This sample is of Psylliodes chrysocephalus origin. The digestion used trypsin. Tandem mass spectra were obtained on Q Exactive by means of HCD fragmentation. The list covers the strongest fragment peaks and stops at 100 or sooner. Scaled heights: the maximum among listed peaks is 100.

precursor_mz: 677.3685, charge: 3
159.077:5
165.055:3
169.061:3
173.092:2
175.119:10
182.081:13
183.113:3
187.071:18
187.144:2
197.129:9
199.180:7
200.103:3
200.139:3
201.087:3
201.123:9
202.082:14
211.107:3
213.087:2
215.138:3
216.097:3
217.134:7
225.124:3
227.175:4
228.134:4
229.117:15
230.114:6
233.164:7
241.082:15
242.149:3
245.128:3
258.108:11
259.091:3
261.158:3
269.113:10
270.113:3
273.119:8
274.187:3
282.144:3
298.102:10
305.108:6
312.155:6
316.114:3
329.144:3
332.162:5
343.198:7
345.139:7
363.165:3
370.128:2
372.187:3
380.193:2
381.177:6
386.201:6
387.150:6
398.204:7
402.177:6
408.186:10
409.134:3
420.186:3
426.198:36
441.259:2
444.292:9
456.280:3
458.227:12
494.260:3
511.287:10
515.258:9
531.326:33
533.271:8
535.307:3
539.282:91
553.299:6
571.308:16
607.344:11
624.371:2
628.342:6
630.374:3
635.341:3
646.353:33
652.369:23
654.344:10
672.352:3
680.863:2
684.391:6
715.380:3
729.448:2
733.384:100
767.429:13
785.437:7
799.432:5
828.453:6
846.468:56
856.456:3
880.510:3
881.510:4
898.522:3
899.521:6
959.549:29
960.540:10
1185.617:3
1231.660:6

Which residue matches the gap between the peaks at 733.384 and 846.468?
The gap is 113.084, which matches leucine or isoleucine (L/I), residue mass 113.084.

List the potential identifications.
(pyro)-QLSNLIFGSQLLSDSGLVR (0.99)

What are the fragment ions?
- y1+, 175.119
- LS-H2O internal, 183.113
- a2+, 197.129
- LI-CO internal, 199.180
- NL-CO internal, 200.139
- LS internal, 201.123
- SN internal, 202.082
- SQ internal, 216.097
- b2+, 225.124
- LI internal, 227.175
- NL internal, 228.134
- IF-CO internal, 233.164
- QL internal, 242.149
- IF internal, 261.158
- GSQ internal, 273.119
- y2+, 274.187
- b3+, 312.155
- GSQL internal, 386.201
- a4+, 398.204
- b4-H2O+, 408.186
- FGSQ internal, 420.186
- b4+, 426.198
- y4+, 444.292
- a5+, 511.287
- y5+, 531.326
- y10-H2O++, 535.307
- b5+, 539.282
- a6+, 624.371
- y6-H2O+, 628.342
- b6-NH3+, 635.341
- y6+, 646.353
- b6+, 652.369
- y13-H2O++, 680.863
- y7-H2O+, 715.380
- y7+, 733.384
- b7+, 799.432
- y8-H2O+, 828.453
- y8+, 846.468
- b8+, 856.456
- y9+, 959.549
- y12+, 1231.660

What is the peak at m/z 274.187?
The m/z 274.187 peak is y2+, meaning the last 2 residues (VR), charge 1+.

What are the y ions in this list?
y1, y2, y4, y5, y6, y7, y8, y9 and y12.

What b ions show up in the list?
b2, b3, b4, b5, b6, b7 and b8.